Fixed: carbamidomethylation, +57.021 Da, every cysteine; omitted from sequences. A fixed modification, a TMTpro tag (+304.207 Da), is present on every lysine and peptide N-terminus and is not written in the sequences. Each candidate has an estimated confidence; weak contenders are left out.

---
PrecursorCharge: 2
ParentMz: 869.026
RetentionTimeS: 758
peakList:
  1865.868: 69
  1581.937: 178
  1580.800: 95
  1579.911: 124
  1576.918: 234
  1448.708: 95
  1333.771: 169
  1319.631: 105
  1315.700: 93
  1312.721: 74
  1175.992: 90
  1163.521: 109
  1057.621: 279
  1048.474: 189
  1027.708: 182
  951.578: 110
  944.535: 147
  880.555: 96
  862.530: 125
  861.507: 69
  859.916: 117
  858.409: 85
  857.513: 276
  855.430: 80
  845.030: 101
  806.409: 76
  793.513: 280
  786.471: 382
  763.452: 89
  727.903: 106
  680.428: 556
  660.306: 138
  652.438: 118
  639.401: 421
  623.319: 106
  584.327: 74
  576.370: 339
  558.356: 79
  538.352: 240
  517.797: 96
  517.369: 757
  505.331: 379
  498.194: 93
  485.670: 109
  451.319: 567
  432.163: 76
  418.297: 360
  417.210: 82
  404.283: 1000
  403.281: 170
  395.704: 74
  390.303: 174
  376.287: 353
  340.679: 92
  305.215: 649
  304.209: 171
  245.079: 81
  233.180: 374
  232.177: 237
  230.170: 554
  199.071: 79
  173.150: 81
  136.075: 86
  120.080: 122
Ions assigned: 451.319 = y1 +K, 538.352 = y2 +S, 639.401 = y3 +T, 786.471 = y4 +F, 857.513 = y5 +A, 944.535 = y6 +S, 1057.621 = y7 +L, 1333.771 = y9 +LY, 404.283 = b1 +V, 517.369 = b2 +L, 680.428 = b3 +Y, 793.513 = b4 +L, 880.555 = b5 +S, 951.578 = b6 +A, 862.530 = b5-H2O, 376.287 = a1, 652.438 = a3, 120.080 = Imm-F, 136.075 = Imm-Y, 305.215 = intact tag
Peptide: VLYLSAFTSK (confidence 99%)
Modifications: only the fixed ones | Bond coverage: 9 of 9 | Protein: Thy-1 membrane glycoprotein (THY1, P04216) | Precursor neutral mass: 1736.037 Da

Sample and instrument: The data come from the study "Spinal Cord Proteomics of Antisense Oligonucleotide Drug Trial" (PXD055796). Origin (species): Homo sapiens. Urea lysis, LysC/trypsin digestion, HLB desalting, TMT labelling with a pooled internal standard per batch, high-pH reversed-phase offline fractionation, nano C18 180-min gradient, data-dependent HCD MS/MS on Orbitrap Astral. Recorded for this sample: run type: fraction series; material: spinal cord tissue; extract: high-pH reversed-phase peptide fraction; fraction: 54. Peptides were produced with trypsin as the protease. Acquisition: HCD on Orbitrap Astral.